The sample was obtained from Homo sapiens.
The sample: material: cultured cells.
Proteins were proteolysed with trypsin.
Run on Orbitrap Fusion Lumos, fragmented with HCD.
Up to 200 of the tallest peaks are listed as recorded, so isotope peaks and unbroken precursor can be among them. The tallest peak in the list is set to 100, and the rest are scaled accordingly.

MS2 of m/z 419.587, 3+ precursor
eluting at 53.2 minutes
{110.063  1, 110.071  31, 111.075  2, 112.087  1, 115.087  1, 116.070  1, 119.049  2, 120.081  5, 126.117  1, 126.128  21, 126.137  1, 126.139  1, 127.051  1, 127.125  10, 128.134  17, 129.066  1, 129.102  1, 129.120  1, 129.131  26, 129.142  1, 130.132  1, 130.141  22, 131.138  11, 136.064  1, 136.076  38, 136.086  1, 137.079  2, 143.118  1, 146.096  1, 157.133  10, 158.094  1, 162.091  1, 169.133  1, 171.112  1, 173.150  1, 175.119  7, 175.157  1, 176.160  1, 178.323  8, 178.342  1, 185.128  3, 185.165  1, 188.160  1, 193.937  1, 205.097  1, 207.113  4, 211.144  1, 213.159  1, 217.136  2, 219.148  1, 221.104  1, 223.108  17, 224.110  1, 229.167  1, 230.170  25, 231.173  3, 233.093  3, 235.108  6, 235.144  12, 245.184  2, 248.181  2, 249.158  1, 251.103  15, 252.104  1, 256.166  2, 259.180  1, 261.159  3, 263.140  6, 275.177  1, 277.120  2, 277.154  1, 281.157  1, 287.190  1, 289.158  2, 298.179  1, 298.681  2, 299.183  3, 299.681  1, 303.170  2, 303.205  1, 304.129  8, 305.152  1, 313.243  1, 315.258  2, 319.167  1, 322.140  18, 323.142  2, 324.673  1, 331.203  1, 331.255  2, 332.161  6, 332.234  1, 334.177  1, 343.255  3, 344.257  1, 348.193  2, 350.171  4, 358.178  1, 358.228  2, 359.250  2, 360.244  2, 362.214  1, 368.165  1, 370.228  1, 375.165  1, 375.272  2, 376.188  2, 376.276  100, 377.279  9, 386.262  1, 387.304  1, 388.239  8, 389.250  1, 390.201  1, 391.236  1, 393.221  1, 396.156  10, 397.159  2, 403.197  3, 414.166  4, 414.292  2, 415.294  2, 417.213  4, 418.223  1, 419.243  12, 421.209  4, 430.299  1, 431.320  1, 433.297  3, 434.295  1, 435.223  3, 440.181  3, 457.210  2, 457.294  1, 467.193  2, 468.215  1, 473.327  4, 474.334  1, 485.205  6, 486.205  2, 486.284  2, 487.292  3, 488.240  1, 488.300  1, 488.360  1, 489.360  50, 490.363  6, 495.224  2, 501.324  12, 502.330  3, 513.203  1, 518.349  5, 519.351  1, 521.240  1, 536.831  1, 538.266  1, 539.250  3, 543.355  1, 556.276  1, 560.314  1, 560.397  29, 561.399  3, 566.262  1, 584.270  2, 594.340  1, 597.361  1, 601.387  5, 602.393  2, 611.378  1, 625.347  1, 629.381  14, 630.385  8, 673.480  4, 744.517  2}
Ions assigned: 376.276 = y1 +K(tmt), 489.360 = y2 +L, 245.184 = y2 2+, 560.397 = y3 +A, 673.480 = y4 +L, 744.517 = y5 +A, 263.140 = b2 +VY, 350.171 = b3 +S, 584.270 = b5 +YA, 359.250 = y1-NH3, 332.161 = b3-H2O, 495.224 = b4-H2O, 566.262 = b5-H2O, 235.144 = a2, 556.276 = a5, 157.133 = int AL-CO, 185.128 = int AL, 207.113 = int YA-CO, 223.108 = int YS-CO, 233.093 = int YS-H2O, 235.108 = int YA, 251.103 = int YS, 256.166 = int ALA, 304.129 = int SYA-H2O, 322.140 = int SYA, 348.193 = int YAL, 396.156 = int YSY-H2O, 414.166 = int YSY, 435.223 = int SYAL, 485.205 = int YSYA, 136.076 = imm. Y, 230.170 = intact tag, 126.117 = tag reporter, 126.128 = tag reporter, 126.137 = tag reporter, 127.125 = tag reporter, 128.134 = tag reporter, 129.131 = tag reporter, 129.142 = tag reporter, 130.132 = tag reporter, 130.141 = tag reporter, 131.138 = tag reporter, 137.079 = imm. Y isotope, 224.110 = int YS-CO isotope, 231.173 = intact tag isotope, 252.104 = int YS isotope, 323.142 = int SYA isotope, 377.279 = y1 isotope, 397.159 = int YSY-H2O isotope, 486.205 = int YSYA isotope, 490.363 = y2 isotope, 561.399 = y3 isotope
Peptide matches:
* VYSYALALK(tmt), 99%
Molecular formula: C58[13C]4H98N11[15N]O15
Theoretical neutral mass: 1255.7379 Da
Share of listed intensity explained: 67%
Organism: Homo sapiens
Measured neutral mass: 1255.739 Da
Order not shown by the fragments: V1-Y2